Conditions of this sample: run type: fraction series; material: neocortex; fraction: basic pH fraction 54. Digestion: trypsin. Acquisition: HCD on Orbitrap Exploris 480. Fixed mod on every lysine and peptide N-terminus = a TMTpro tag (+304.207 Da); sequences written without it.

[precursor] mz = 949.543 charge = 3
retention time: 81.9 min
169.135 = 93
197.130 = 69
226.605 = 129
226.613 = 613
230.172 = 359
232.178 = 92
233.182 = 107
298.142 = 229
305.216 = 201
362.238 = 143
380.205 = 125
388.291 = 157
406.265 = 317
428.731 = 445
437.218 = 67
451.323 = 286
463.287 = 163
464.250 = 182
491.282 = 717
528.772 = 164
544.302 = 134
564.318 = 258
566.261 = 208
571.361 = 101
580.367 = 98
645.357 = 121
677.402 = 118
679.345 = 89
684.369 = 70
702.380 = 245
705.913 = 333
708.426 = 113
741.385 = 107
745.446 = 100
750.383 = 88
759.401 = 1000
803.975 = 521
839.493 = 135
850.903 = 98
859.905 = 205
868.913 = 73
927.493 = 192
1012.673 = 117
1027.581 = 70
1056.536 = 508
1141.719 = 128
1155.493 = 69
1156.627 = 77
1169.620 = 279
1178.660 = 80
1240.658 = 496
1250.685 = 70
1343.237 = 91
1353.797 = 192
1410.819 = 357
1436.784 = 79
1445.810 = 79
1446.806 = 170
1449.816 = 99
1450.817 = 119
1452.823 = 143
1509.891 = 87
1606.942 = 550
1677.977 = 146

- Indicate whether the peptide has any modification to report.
  Modifications to report: none.

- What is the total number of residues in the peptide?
  20 residues.

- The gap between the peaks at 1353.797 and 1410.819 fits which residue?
  Observed 57.022, residue mass 57.021, matched to glycine (G).

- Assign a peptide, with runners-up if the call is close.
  {"GEPGGGPAELAPVGPDEKEK": "90%"}

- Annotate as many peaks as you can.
  169.14 is int PV-CO, 197.13 is int PV, 298.14 is int PAE, 305.22 is cleaved tag, 362.24 is b1, 437.22 is int PGGGPA, 451.32 is y1, 463.29 is a2, 491.28 is b2, 571.36 is y4²⁺, 580.37 is y2, 645.36 is b4, 677.40 is y6²⁺, 684.37 is b5-H2O, 702.38 is b5, 705.91 is y7²⁺, 741.39 is b6-H2O, 759.40 is b6, 803.98 is y9²⁺, 839.49 is y10²⁺, 927.49 is b8, 1012.67 is y3, 1056.54 is b9, 1141.72 is y4, 1169.62 is b10, 1178.66 is y18²⁺, 1240.66 is b11, 1353.80 is y6, 1410.82 is y7, 1436.78 is b13, 1509.89 is y8, 1606.94 is y9, 1677.98 is y10

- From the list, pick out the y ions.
  y1, y2, y3, y4, y6, y7, y8, y9, y10 and y18.

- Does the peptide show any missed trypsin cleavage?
  The chain stayed uncut after K18, which makes 1.

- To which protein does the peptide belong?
  Forkhead box protein G1 (Foxg1, Q60987), residues 120 to 139.

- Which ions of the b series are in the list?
  b1, b2, b4, b5, b6, b8, b9, b10, b11 and b13.